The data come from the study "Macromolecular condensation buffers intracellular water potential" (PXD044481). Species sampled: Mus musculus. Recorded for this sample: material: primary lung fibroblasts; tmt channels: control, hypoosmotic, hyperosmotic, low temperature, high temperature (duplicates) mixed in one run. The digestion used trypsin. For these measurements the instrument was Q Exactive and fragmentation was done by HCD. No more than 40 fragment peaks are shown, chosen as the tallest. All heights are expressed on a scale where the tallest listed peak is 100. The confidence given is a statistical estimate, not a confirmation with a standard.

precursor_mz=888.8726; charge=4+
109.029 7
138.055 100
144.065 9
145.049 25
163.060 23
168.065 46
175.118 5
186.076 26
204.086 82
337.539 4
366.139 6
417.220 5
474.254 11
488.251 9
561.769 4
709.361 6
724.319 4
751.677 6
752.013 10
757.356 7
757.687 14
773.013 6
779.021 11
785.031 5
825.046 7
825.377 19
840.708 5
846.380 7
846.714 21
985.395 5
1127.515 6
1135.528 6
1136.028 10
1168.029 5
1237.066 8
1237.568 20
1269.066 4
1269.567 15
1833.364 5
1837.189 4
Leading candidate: unknown
Measured neutral mass: 3551.461 Da